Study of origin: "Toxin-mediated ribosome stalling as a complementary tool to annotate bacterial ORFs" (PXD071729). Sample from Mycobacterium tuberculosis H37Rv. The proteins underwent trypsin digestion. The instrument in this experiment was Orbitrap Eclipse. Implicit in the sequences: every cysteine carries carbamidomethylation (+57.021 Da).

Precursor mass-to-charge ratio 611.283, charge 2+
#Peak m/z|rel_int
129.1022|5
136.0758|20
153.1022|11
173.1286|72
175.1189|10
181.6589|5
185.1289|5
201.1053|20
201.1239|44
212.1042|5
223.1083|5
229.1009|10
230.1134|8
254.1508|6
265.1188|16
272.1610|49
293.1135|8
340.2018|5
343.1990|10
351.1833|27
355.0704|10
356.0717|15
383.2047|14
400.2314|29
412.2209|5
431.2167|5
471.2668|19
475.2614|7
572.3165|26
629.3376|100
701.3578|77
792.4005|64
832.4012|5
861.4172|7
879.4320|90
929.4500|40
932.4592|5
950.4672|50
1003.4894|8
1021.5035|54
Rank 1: YEPMPESAAAR - 0.99
Formula: C52H80N14O18S
Intensity explained: 23%
Backbone bonds with an ion: 5 of 10
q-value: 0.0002
Protein: Elongation factor G-like protein (Rv0120c, P9WNM9)
Assigned peaks:
mz,ion
136.0758,Y immonium
175.1189,y(1)
212.1042,int SAA-H2O
230.1134,int SAA
265.1188,a(2)
293.1135,b(2)
351.1833,y(7)(2+)
475.2614,y(5)
701.3578,y(7)
832.4012,y(8)
929.4500,y(9)
Likely interfering peptide: SLAASYGTAPAGR/2 at m/z 611.32, with b(2) 201.1239, b(3) 272.1610, b(4) 343.1990, y(4) 400.2314, y(5) 471.2668, y(6) 572.3165, y(7) 629.3376, y(8) 792.4005, y(9) 879.4320, y(10) 950.4672, y(11) 1021.5035